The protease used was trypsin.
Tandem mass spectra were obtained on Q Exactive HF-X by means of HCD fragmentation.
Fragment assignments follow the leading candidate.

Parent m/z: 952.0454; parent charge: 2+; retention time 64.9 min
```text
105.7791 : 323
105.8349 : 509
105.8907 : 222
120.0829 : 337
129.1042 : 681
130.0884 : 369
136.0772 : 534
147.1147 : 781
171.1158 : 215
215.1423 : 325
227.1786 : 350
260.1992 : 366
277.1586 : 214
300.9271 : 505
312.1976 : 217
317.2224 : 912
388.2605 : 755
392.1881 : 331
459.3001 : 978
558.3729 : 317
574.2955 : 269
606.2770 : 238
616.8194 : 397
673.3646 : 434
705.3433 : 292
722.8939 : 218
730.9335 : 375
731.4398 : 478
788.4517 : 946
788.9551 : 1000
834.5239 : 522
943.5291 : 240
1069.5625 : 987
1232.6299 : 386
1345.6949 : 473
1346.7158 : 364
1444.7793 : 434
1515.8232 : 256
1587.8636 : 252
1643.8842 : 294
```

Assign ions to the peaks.
788.9551 = y14(2+) M+1; 1069.5625 = b9; 459.3001 = y5; 788.4517 = y14(2+); 317.2224 = y3; 147.1147 = y1; 388.2605 = y4; 129.1042 = y1-H2O; 136.0772 = immonium Y; 834.5239 = y8; 731.4398 = y13(2+) M+1; 1345.6949 = b11; 1444.7793 = b12; 673.3646 = b11(2+); 616.8194 = b10(2+); 1232.6299 = b10; 730.9335 = y13(2+); 130.0884 = y1-NH3; 260.1992 = y2; 227.1786 = LL internal; 392.1881 = LDY internal; 558.3729 = y6; 1643.8842 = b15; 1515.8232 = b13; 943.5291 = precursor-NH3(2+); 722.8939 = b12(2+); 171.1158 = VA internal; 277.1586 = YL internal

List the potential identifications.
VLDDRELLDYLVAAGLK - very high